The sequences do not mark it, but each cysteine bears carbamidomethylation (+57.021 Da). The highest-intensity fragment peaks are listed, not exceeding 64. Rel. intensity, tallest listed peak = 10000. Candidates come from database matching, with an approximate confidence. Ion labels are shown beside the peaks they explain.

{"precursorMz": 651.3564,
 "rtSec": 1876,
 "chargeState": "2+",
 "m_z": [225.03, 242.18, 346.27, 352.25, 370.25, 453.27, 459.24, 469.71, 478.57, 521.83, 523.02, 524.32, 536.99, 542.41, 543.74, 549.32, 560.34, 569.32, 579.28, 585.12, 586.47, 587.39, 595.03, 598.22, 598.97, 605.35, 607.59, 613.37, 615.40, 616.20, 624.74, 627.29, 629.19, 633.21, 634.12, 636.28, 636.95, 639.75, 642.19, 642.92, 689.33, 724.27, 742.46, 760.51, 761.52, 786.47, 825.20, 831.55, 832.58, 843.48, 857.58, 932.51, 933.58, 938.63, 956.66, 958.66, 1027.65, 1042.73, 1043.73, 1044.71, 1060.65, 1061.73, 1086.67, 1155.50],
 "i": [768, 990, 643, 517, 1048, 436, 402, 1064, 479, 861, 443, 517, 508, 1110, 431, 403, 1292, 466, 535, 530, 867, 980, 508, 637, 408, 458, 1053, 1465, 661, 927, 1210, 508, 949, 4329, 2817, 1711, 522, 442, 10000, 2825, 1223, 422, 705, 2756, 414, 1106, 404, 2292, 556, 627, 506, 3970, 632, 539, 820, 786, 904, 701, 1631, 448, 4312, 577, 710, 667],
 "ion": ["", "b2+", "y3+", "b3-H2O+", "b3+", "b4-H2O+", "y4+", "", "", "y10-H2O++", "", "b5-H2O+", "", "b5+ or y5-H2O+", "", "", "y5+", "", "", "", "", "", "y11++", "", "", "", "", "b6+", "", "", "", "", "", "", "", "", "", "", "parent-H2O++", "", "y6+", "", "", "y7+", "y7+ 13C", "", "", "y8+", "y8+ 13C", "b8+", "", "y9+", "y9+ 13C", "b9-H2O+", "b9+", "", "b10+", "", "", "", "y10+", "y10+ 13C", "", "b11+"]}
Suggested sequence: (+26.02)-SKQTAAETLAQK, 40%

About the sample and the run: Material from Staphylococcus aureus subsp. aureus str. Newman was analysed. The peptides result from digestion with trypsin. The experiment used CID for fragmentation. The fragment scans are low resolution (about ±0.5 m/z).